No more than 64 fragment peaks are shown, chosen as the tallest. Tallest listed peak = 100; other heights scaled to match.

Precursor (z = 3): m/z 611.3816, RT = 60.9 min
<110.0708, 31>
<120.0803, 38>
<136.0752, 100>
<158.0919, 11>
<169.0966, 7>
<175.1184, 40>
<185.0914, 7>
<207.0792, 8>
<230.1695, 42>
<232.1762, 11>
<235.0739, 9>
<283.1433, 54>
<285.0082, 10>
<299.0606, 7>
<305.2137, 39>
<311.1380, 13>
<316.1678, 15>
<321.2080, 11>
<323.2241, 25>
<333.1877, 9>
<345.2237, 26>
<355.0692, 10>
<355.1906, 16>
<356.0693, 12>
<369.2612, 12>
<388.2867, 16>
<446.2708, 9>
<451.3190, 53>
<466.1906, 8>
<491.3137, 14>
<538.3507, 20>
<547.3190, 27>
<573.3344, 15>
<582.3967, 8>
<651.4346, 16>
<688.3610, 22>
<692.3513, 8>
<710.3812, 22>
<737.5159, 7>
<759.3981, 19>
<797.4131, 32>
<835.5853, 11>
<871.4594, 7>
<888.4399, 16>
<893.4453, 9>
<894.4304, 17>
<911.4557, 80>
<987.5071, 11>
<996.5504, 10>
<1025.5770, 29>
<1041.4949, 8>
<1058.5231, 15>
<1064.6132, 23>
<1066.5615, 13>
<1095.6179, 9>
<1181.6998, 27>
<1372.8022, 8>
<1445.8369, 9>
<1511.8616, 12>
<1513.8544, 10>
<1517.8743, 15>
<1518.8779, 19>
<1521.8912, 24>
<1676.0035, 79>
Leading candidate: [TMTpro]-K[TMTpro]VTEDLSK[TMTpro] (fairly high, 90%)
Molecular formula: C63[13C]21H145N13[15N]6O24
Matched intensity: 15%
Bond coverage: 5 of 7
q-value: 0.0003
Residues the ladder does not order: T3-D5
Matched peaks:
305.2137: cleaved tag
369.2612: b1^2
451.3190: y1
538.3507: y2
651.4346: y3
737.5159: b1
996.5504: y6
1095.6179: y7
1181.6998: b5

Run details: The sample analysed here came from Mus musculus. The sample: material: chondrocytes; extract: total protein (unenriched); fraction: 10. Proteins were proteolysed with trypsin. Acquired on Orbitrap Fusion Lumos.